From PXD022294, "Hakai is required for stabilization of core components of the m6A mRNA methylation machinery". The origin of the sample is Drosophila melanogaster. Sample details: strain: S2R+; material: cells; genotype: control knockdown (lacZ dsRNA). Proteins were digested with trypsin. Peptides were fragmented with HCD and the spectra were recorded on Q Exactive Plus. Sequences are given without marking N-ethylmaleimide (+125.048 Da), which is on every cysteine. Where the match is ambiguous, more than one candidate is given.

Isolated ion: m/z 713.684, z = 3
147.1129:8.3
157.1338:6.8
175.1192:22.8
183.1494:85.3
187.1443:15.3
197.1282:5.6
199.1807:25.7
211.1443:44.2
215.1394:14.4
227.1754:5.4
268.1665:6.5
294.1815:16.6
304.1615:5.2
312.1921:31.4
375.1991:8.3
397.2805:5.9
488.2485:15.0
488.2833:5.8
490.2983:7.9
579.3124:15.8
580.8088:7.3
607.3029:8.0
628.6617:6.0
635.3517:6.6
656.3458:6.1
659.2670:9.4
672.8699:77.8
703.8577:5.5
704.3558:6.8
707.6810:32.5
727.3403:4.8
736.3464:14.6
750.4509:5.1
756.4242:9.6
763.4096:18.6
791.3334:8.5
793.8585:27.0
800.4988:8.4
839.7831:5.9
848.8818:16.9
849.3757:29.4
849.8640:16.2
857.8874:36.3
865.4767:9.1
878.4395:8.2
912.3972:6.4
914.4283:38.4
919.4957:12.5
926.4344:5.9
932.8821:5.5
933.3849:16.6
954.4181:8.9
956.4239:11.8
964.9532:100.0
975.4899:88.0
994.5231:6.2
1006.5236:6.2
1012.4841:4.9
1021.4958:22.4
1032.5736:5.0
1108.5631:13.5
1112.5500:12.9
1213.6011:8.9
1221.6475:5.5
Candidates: {"PLTIQDEETHPDQFIAER": 0.99}
Formula: C93H143N25O33; Calculated monoisotopic mass: 2138.0280 Da; Matched intensity: 67%; Backbone bonds with an ion: 16 of 17; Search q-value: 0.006; Observed mass: 2138.030 Da; Residues the ladder does not order: none
Fragment assignments: 175.1192 (y1) | 183.1494 (a2) | 187.1443 (int(LT-CO)) | 197.1282 (int(LT-H2O)) | 211.1443 (b2) | 215.1394 (int(LT)) | 294.1815 (b3-H2O) | 304.1615 (y2) | 312.1921 (b3) | 375.1991 (y3) | 488.2485 (y8^2+) | 488.2833 (y4) | 607.3029 (y10^2+) | 635.3517 (y5) | 707.6810 (parent-H2O^3+) | 727.3403 (y12-H2O^2+) | 736.3464 (y12^2+) | 763.4096 (y6) | 793.8585 (y13^2+) | 848.8818 (y14-H2O^2+) | 849.3757 (y14-NH3^2+) | 857.8874 (y14^2+) | 878.4395 (y7) | 914.4283 (y15^2+) | 964.9532 (y16^2+) | 975.4899 (y8) | 1012.4841 (y17-H2O^2+) | 1021.4958 (y17^2+) | 1112.5500 (y9) | 1213.6011 (y10)